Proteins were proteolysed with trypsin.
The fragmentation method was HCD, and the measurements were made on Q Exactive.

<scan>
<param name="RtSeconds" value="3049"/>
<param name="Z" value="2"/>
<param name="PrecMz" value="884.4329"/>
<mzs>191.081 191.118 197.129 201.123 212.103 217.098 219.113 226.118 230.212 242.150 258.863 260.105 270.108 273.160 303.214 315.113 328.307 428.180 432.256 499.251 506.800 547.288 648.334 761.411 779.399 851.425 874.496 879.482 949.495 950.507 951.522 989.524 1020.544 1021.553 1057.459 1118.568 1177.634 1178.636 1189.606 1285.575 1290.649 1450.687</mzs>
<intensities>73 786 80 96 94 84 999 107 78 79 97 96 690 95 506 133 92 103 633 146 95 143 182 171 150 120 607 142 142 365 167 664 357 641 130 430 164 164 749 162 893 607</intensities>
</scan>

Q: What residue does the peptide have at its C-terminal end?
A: Residue: arginine (R).

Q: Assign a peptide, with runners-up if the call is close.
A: FAVC(cam)TAEDILTDEKR (0.99)

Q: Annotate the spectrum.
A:
* 191.118 = a2
* 219.113 = b2
* 260.105 = int. VC(cam)
* 303.214 = y2
* 432.256 = y3
* 547.288 = y4
* 648.334 = y5
* 761.411 = y6
* 874.496 = y7
* 989.524 = y8
* 1118.568 = y9
* 1189.606 = y10
* 1290.649 = y11
* 1450.687 = y12

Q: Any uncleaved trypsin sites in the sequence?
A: Uncut after K14; total 1.

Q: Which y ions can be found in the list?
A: y2, y3, y4, y5, y6, y7, y8, y9, y10, y11 and y12.

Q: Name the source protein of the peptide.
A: Leishmanolysin (LMXM_10_0405, E9AN55), residues 139 to 153 (not unique: other genes encoding it, 1).

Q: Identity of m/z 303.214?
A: m/z: 303.214 | Ion: y2 | Description: the last 2 residues (KR), charge 1+